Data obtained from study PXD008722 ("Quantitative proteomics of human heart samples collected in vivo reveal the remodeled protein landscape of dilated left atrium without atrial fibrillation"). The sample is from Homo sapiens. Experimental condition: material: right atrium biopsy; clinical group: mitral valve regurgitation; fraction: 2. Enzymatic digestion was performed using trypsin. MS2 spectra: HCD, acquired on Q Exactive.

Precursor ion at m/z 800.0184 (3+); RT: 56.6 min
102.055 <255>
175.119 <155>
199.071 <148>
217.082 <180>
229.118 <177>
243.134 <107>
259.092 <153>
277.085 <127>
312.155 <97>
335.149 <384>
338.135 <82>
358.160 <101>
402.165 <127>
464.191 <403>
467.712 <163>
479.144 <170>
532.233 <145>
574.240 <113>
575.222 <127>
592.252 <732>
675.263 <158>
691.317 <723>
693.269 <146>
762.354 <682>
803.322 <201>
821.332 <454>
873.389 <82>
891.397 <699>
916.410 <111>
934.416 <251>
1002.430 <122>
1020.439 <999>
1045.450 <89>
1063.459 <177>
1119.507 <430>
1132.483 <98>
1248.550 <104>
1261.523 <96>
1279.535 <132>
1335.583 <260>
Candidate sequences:
1. M(ox)ESDLTQLQ(deam)SEVEEAVQEC(cam)R (near certain, 99%)
Modified residues: oxidation on M1, deamidation on Q9 and carbamidomethylation on C19 | Calculated mass: 2397.0312 Da | Precursor mass error: +0.9 ppm | Explained intensity: 94% | Bonds covered: 16 of 19 | From protein: Myosin-6 (MYH6, P13533) | Location: 1732-1751 | Organism: Homo sapiens | Precursor neutral mass: 2397.033 Da | Residues whose order the peaks leave open: M1-E2, S3-D4, L5-T6
Peaks accounted for:
E immonium: 102.06
y1: 175.12
int ES-H2O: 199.07
int ES: 217.08
int DL: 229.12
int LQ(deam): 243.13
int EE: 259.09
b2: 277.09
y2: 335.15
int EVE: 358.16
y3: 464.19
b4: 479.14
y4-H2O: 574.24
y4-NH3: 575.22
y4: 592.25
b6-H2O: 675.26
y5: 691.32
b6: 693.27
y6: 762.35
b7-H2O: 803.32
b7: 821.33
y7-H2O: 873.39
y7: 891.40
b8-H2O: 916.41
b8: 934.42
y8-H2O: 1002.43
y8: 1020.44
b9-H2O: 1045.45
b9: 1063.46
y9: 1119.51
b10-H2O: 1132.48
y10: 1248.55
b11-H2O: 1261.52
b11: 1279.54
y11: 1335.58